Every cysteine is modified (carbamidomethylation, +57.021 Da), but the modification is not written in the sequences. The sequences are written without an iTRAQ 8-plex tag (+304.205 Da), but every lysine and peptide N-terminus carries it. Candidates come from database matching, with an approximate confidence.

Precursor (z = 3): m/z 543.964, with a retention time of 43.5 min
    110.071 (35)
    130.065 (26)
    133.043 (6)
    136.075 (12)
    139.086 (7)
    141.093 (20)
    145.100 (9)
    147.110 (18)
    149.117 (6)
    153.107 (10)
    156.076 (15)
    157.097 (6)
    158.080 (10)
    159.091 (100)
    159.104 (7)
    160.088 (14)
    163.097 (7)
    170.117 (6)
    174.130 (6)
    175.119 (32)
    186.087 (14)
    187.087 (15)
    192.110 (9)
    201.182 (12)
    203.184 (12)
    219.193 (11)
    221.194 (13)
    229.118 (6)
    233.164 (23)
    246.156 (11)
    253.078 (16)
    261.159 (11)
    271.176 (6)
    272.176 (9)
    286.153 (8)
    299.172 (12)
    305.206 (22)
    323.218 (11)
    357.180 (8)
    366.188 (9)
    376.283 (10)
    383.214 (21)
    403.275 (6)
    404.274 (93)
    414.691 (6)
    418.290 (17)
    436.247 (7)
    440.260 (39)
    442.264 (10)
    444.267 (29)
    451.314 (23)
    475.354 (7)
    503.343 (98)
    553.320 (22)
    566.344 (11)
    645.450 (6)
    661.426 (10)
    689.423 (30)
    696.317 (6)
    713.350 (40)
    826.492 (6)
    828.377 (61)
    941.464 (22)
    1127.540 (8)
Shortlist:
  VVWIDCGIHAR, probability 0.99
Modified residues: only the fixed ones
Molecular formula: C66[13C]7H116N21[15N]O18S
Calculated monoisotopic mass: 1628.8764 Da
Matched intensity: 48%
Cleavages seen: 8 of 10
Termini: one end was not made by the enzyme
Fragment ions:
  175.119 y1
  246.156 y2
  383.214 y3
  192.110 y3++
  553.320 y5
  713.350 y6
  357.180 y6++
  828.377 y7
  414.691 y7++
  941.464 y8
  1127.540 y9
  503.343 b2
  689.423 b3
  366.188 y3-NH3
  696.317 y6-NH3
  376.283 a1
  475.354 a2
  661.426 a3
  229.118 ID internal
  286.153 VW internal
  110.071 imm(H)
  133.043 imm(C(cam))
  159.091 imm(W)

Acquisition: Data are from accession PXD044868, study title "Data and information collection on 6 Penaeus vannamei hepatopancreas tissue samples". The material is from Penaeus vannamei. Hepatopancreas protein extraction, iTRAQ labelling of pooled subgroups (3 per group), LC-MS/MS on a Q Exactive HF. Conditions of this sample: material: hepatopancreas; treatment: white spot syndrome virus infection; time: 12 h post infection. Cleavage enzyme: trypsin. Tandem mass spectra were obtained on Q Exactive HF.